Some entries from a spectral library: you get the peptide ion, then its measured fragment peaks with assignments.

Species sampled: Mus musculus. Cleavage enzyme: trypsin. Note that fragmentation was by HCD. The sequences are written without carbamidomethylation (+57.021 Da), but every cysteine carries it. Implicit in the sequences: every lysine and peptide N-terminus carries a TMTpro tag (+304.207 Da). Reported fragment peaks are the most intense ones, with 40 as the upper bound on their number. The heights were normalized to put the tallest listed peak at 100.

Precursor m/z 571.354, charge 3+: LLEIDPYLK
136.076;13.2 [imm. Y]|185.092;4.3 [internal DP-CO]|196.061;1.7|197.129;2.6|213.087;2.9 [internal DP]
229.119;9.0 [internal ID]|230.171;1.8|233.129;33.9 [internal PY-CO]|233.180;2.1|249.160;2.2
261.124;18.3 [internal PY]|305.215;3.7 [intact tag]|340.151;2.8|374.208;3.0 [internal PYL]|376.151;3.9 [internal DPY]
388.288;1.9|390.304;2.8 [a1]|412.764;20.6 [y4²⁺]|418.299;16.6 [b1]|450.318;3.4
451.320;67.4 [y1]|493.299;3.4|531.383;19.7 [b2]|563.402;3.0|564.404;66.9 [y2]
632.431;3.3 [a3]|659.423;3.2|660.425;62.5 [b3]|727.468;24.8 [y3]|745.515;1.9 [a4]
755.501;2.3 [b4-H2O]|773.511;16.4 [b4]|824.521;25.1 [y4]|870.528;9.0 [b5-H2O]|887.535;4.4
888.478;2.4|888.535;100.0 [b5]|939.549;2.8 [y5]|985.591;1.6 [b6]|1148.654;5.7 [b7]
Reliability: near certain

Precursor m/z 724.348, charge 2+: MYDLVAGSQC
145.061;2.8 [internal GS]|162.022;6.9|179.048;30.6 [y1]|181.061;8.6|198.087;7.8 [internal SQ-H2O]
215.114;3.8|216.098;13.1 [internal SQ]|244.075;2.6|255.109;6.5 [internal GSQ-H2O]|273.120;2.9 [internal GSQ]
289.097;23.8 [y2-H2O]|290.081;29.0 [y2-NH3]|305.215;2.6 [intact tag]|307.107;10.4 [y2]|326.146;7.4
330.076;2.9|341.091;2.9|344.156;4.2 [internal AGSQ]|359.102;3.7|377.113;2.8 [y3-NH3]
394.139;4.8 [y3]|414.218;3.3|416.123;6.0|433.150;4.0 [y4-H2O]|436.255;13.9 [b1]
451.161;2.6 [y4]|463.753;5.4|487.161;3.8|522.198;6.2 [y5]|599.318;6.6 [b2]
714.345;82.0 [b3]|799.434;7.6 [a4]|827.429;100.0 [b4]|898.503;9.6 [a5]|926.497;60.0 [b5]
997.534;30.0 [b6]|1054.556;12.7 [b7]|1113.594;3.7 [a8]|1123.577;6.2 [b8-H2O]|1141.589;6.6 [b8]
Reliability: near certain